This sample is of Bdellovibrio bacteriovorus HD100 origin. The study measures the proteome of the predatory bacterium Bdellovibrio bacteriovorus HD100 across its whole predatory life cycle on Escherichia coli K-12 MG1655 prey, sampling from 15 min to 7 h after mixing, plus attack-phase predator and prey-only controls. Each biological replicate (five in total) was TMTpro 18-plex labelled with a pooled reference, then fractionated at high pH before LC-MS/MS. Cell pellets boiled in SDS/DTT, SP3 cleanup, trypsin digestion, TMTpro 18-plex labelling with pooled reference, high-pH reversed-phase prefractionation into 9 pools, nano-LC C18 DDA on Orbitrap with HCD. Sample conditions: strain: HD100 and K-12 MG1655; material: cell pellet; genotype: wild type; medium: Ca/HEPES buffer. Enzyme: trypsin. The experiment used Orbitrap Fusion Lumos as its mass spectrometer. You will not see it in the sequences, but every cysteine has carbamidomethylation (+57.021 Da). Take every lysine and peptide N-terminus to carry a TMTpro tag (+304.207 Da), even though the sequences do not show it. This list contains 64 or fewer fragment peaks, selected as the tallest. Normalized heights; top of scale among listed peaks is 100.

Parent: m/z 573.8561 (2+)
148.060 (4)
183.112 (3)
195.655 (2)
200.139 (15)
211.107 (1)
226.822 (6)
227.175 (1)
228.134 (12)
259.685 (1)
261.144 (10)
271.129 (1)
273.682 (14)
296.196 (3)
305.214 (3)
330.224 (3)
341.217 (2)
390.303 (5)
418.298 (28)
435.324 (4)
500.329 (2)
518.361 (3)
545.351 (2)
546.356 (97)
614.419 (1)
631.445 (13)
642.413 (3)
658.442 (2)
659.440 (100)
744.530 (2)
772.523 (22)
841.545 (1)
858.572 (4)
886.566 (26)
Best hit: IQIINIE (prob. 99%)
Modifications: only the fixed ones
Chemical formula: C46[13C]7H92N10[15N]2O15
Precursor mass error: -0.4 ppm
Cleavages seen: 6 of 6
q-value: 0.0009
Protein match: Probable periplasmic serine endoprotease DegP-like (algY, Q6MJH7)
Protein positions: 468-474
Observed mass: 1145.698 Da
Order not shown by the fragments: none
Labelled peaks:
148.060 (4) (y1+)
183.112 (3) (unknown)
195.655 (2) (unknown)
200.139 (15) (int. IN-CO)
211.107 (1) (unknown)
226.822 (6) (unknown)
227.175 (1) (int. II)
228.134 (12) (int. IN)
259.685 (1) (unknown)
261.144 (10) (y2+)
271.129 (1) (unknown)
273.682 (14) (unknown)
296.196 (3) (unknown)
305.214 (3) (cleaved tag)
330.224 (3) (unknown)
341.217 (2) (int. IIN)
390.303 (5) (a1+)
418.298 (28) (b1+)
435.324 (4) (unknown)
500.329 (2) (unknown)
518.361 (3) (a2+)
545.351 (2) (unknown)
546.356 (97) (b2+)
614.419 (1) (unknown)
631.445 (13) (a3+)
642.413 (3) (b3-NH3+)
658.442 (2) (unknown)
659.440 (100) (b3+)
744.530 (2) (a4+)
772.523 (22) (b4+)
841.545 (1) (unknown)
858.572 (4) (a5+)
886.566 (26) (b5+)